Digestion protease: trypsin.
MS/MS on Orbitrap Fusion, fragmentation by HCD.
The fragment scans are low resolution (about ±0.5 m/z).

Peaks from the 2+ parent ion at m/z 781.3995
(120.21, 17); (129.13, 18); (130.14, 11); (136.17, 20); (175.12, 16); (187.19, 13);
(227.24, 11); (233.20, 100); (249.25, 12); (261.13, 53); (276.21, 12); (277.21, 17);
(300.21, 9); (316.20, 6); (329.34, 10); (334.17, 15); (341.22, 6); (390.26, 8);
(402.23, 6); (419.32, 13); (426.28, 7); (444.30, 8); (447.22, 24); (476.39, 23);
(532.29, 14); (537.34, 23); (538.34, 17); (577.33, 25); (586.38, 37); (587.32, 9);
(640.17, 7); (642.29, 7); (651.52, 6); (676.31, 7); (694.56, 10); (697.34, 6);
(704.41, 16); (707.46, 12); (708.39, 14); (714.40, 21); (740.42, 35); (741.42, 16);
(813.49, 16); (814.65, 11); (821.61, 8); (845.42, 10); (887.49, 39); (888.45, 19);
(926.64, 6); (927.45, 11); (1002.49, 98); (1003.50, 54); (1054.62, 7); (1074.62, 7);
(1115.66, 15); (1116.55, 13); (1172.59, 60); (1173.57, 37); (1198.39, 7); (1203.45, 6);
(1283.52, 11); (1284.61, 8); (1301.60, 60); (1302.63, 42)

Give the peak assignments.
120.21: imm F; 136.17: imm Y; 175.12: y1; 233.20: a2; 261.13: b2; 276.21: y2; 390.26: b3; 419.32: a4; 444.30: y7^2; 447.22: b4; 476.39: y4; 532.29: a5; 577.33: y5; 642.29: y11-18^2; 651.52: y11^2; 740.42: y6; 741.42: y6 iso1; 887.49: y7; 888.45: y7 iso1; 1002.49: y8; 1003.50: y8 iso1; 1115.66: y9; 1116.55: y9 iso1; 1172.59: y10; 1301.60: y11; 1302.63: y11 iso1

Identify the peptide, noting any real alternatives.
LFEGIDFYTSITR (prob. 99%)

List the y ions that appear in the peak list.
y1, y2, y4, y5, y6, y7, y8, y9, y10 and y11.

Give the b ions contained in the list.
b2, b3 and b4.